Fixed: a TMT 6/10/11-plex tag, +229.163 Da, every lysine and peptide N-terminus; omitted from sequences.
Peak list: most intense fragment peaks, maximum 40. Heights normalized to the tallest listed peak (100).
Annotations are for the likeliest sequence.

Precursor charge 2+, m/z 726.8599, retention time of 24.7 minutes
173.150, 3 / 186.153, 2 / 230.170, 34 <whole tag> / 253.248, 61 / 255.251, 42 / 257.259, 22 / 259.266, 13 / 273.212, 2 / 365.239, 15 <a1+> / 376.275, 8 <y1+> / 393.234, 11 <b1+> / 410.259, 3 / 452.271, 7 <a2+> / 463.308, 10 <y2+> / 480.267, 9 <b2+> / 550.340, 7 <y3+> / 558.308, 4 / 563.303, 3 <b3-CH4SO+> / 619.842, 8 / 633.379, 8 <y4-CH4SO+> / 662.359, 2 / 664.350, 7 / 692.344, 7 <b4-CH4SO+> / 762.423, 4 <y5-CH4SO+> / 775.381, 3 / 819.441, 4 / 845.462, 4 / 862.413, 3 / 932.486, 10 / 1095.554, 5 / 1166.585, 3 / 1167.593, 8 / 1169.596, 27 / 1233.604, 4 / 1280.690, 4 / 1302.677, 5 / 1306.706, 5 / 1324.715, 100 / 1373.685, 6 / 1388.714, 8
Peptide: YSM[Oxidation]EM[Oxidation]SSK (90%)
Modifications: oxidation on M3 and oxidation on M5
Formula: C55[13C]8H103N11[15N]2O21S2
Mass error: +0.7 ppm
Matched intensity: 25%

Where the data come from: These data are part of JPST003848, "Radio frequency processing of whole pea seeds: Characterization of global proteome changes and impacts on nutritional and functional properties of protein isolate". Biological source: Lathyrus oleraceus subsp. oleraceus. Recorded for this sample: material: seed protein isolate. Digestion: trypsin. Instrument = Q Exactive.